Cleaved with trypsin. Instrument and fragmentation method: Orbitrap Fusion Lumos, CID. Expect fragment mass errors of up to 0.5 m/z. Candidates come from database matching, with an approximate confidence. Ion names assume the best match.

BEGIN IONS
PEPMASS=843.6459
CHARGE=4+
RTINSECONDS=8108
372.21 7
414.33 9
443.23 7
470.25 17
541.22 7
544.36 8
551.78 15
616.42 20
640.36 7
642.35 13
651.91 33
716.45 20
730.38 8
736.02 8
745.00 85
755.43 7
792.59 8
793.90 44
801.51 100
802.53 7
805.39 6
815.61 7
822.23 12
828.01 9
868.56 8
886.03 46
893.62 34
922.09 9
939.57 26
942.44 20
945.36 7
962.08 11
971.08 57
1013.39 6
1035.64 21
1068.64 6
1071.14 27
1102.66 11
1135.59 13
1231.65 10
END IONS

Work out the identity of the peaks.
470.25: y3, 541.22: y4, 642.35: y5, 755.43: y6, 1013.39: y8, 793.90: y13(2+), 886.03: y15(2+), 942.44: y16(2+), 971.08: y17(2+), 1035.64: y18(2+), 1071.14: y19(2+), 1135.59: y20(2+), 414.33: b2, 640.36: b4, 868.56: b6, 939.57: b7, 1102.66: b8, 1231.65: b9, 616.42: b9(2+), 651.91: b10(2+), 716.45: b11(2+), 893.62: b15(2+), 372.21: y3-98, 443.23: y4-98, 544.36: y5-98, 922.09: y17-98(2+), 962.08: y17-18(2+), 828.01: b14-18(2+), 745.00: y13-98(2+) or b12(2+), 801.51: y14-98(2+) or b13(2+)

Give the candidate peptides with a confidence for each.
1. (tmt)-AIPELDAYEAEGLALDDEDVEELTAS(ph)QR (0.95)

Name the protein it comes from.
DNA replication licensing factor MCM2 (MCM2, P49736), residues 83 to 110.

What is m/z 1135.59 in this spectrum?
m/z 1135.59: y20(2+), the last 20 residues (EAEGLALDDEDVEELTASQR), charge 2+.

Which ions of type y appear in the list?
y3, y4, y5, y6, y8, y13, y15, y16, y17, y18, y19 and y20.

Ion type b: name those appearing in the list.
b2, b4, b6, b7, b8, b9, b10, b11 and b15.